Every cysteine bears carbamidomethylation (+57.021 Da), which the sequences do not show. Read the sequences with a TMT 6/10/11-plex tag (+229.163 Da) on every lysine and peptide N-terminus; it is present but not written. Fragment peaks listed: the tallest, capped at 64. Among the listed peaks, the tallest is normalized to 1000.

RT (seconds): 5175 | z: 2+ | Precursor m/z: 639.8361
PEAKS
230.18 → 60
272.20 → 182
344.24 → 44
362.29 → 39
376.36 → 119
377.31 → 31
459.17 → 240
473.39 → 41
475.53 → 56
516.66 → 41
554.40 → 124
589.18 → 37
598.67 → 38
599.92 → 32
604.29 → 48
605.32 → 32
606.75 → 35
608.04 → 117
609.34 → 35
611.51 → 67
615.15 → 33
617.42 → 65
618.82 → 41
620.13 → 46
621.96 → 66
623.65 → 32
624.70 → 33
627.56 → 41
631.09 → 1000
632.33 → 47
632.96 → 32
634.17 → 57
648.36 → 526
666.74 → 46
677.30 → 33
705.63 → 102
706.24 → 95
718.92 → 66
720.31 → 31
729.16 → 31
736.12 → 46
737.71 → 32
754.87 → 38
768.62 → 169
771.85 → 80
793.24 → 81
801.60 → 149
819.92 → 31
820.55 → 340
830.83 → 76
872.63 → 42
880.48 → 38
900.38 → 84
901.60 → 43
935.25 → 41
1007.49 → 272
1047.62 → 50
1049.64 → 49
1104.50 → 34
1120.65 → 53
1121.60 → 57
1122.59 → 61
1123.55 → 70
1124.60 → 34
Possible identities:
1) NN(deam)GDLGVFGR 0.99
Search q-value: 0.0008
Protein: peptidylprolyl isomerase (PAPYR_2114, A0ABQ8USW5)
Residues: 620-629
Organism: Paratrimastix pyriformis
Ion assignments: prec-H2O++ (631.09), y6 (648.36), y8 (820.55), b2 (459.17), b6 (801.60), b7 (900.38), b8 (1047.62), b1 (344.24), b9 (1104.50)

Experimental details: The biological material was derived from Paratrimastix pyriformis. Recorded for this sample: material: cells; tmt channels: differential centrifugation subcellular fractions (LOPIT). Digestion enzyme: trypsin. Mass spectrometer Orbitrap Fusion, fragmentation CID. Expect fragment mass errors of up to 0.5 m/z.